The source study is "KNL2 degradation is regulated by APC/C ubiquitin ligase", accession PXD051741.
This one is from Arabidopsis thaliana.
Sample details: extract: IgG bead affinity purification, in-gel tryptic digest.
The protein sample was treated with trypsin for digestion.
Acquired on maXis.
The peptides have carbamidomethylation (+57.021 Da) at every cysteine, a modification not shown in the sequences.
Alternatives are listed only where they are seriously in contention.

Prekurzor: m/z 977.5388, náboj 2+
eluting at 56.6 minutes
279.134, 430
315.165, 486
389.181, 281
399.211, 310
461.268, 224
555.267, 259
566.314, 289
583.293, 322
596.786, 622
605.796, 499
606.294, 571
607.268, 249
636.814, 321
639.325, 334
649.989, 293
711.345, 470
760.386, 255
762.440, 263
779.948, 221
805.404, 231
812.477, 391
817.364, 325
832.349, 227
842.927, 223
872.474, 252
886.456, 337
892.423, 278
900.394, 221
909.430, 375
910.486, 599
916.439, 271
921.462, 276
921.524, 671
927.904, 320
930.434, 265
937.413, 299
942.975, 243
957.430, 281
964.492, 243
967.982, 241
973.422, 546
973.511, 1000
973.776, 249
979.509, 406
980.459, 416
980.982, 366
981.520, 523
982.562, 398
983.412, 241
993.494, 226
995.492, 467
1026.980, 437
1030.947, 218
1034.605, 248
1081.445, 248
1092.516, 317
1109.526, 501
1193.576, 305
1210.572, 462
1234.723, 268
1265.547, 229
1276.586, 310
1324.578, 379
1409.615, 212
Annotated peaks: 399.21 is y3 +HSR; 921.52 is y8; 1034.61 is y9 +L; 1234.72 is y11 +SL; 607.27 is b6
Top candidate: AASFTEISLLNPVLVHSR (90%)
Modified residues: none | Chemical formula: C88H144N24O26 | Matched intensity: 8%